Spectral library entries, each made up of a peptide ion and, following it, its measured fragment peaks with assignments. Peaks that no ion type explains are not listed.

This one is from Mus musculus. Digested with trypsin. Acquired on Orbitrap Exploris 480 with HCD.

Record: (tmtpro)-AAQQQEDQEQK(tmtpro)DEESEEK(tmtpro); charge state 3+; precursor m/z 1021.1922
376.254 -- 100 = b1, 305.216 -- 75 = cleaved tag, 451.323 -- 73 = y1, 1075.542 -- 71 = b7, 575.351 -- 71 = b3, 796.443 -- 58 = y4, 580.366 -- 58 = y2, 447.291 -- 57 = b2, 703.411 -- 50 = b4, 1054.531 -- 46 = y6
1015.523 -- 37 = prec-NH3+++, 831.471 -- 36 = b5, 1169.558 -- 36 = y7, 960.514 -- 35 = b6, 925.487 -- 31 = y5, 709.410 -- 28 = y3, 348.259 -- 27 = a1, 1332.645 -- 25 = b9, 865.467 -- 25 = y9++, 1460.705 -- 20 = b10
994.518 -- 20 = y11++ M+1, 1004.518 -- 19 = b12++, 1069.540 -- 16 = b13++ M+1, 1204.601 -- 16 = b8 M+1, 947.507 -- 15 = b11++ M+1, 1203.596 -- 15 = b8, 1051.525 -- 14 = y12++, 1036.517 -- 12 = y6-H2O, 547.355 -- 12 = a3, 994.013 -- 11 = y11++
1069.038 -- 11 = b13++, 1306.126 -- 11 = b17++, 947.006 -- 11 = b11++, 675.413 -- 10 = a4, 1133.562 -- 9 = b14++, 801.434 -- 9 = y8++, 803.472 -- 9 = a5, 200.104 -- 9 = int AQ
Assignment confidence: 99%

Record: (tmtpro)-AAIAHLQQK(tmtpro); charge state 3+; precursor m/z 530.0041
631.414 -- 100 = b4, 560.376 -- 39 = b3, 447.292 -- 26 = b2, 451.323 -- 25 = y1, 384.741 -- 22 = b5++, 579.383 -- 22 = y2, 707.442 -- 18 = y3, 820.528 -- 11 = y4, 690.412 -- 11 = y3-NH3, 376.254 -- 9 = b1
562.355 -- 8 = y2-NH3, 768.475 -- 8 = b5, 305.216 -- 8 = cleaved tag, 251.152 -- 6 = int HL, 223.157 -- 5 = int HL-CO, 532.381 -- 5 = a3, 740.478 -- 4 = a5, 603.421 -- 4 = a4, 689.431 -- 4 = y3-H2O, 209.105 -- 4 = int AH
441.283 -- 4 = b6++, 242.152 -- 4 = int LQ, 957.586 -- 3 = y5, 322.189 -- 3 = int IAH, 181.110 -- 3 = int AH-CO, 1028.626 -- 3 = y6, 505.313 -- 2 = b7++, 479.296 -- 2 = y5++
Assignment confidence: 99%

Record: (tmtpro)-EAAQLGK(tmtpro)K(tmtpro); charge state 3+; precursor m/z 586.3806
451.323 -- 100 = y1, 704.394 -- 91 = b4, 434.260 -- 86 = b1, 305.216 -- 83 = cleaved tag, 576.335 -- 61 = b3, 505.298 -- 55 = b2, 817.480 -- 41 = b5, 940.650 -- 35 = y3, 662.438 -- 28 = y7++, 1053.735 -- 25 = y4
653.907 -- 24 = b7++, 874.501 -- 24 = b6, 470.828 -- 18 = y3++, 591.402 -- 15 = y5++, 406.266 -- 15 = a1, 676.398 -- 14 = a4
Assignment confidence: 99%

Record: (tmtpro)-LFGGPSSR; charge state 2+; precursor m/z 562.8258
175.120 -- 100 = y1, 679.415 -- 99 = b4, 707.352 -- 53 = y7, 418.302 -- 50 = b1, 305.216 -- 47 = cleaved tag, 429.213 -- 42 = y4-NH3, 622.394 -- 27 = b3, 158.094 -- 26 = y1-NH3, 390.307 -- 25 = a1, 565.372 -- 25 = b2
690.325 -- 25 = y7-NH3, 543.256 -- 24 = y6-NH3, 560.282 -- 23 = y6, 245.126 -- 22 = y2-NH3, 503.260 -- 18 = y5
Assignment confidence: 99%

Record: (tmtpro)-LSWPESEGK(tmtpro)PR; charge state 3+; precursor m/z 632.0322
1203.674 -- 100 = y8, 505.334 -- 34 = b2, 1476.786 -- 30 = y10, 418.301 -- 29 = b1, 691.415 -- 28 = b3, 159.093 -- 22 = W immonium, 663.420 -- 20 = a3, 977.577 -- 19 = y6, 489.293 -- 18 = y6++, 602.339 -- 16 = y8++
1389.757 -- 16 = y9, 272.174 -- 16 = y2, 305.216 -- 15 = cleaved tag, 738.897 -- 15 = y10++, 381.255 -- 14 = y4++, 255.147 -- 14 = y2-NH3, 761.502 -- 12 = y4, 673.405 -- 12 = b3-H2O, 1186.646 -- 10 = y8-NH3, 390.305 -- 9 = a1
932.509 -- 8 = int PESEGK(tmtpro), 175.120 -- 8 = y1, 917.513 -- 7 = b5, 1106.617 -- 7 = y7, 695.381 -- 7 = y9++, 744.476 -- 6 = y4-NH3, 706.411 -- 5 = int SEGK(tmtpro), 490.335 -- 5 = int GK(tmtpro), 227.104 -- 5 = int PE, 487.323 -- 5 = b2-H2O
Assignment confidence: 99%

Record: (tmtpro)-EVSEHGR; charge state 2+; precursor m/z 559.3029
369.202 -- 100 = y3, 175.120 -- 71 = y1, 684.346 -- 52 = y6, 749.405 -- 52 = b4, 352.175 -- 35 = y3-NH3, 434.260 -- 28 = b1, 232.142 -- 18 = y2, 533.329 -- 16 = b2, 158.094 -- 16 = y1-NH3, 620.363 -- 14 = b3
721.411 -- 14 = a4, 568.252 -- 13 = y5-NH3
Assignment confidence: 99%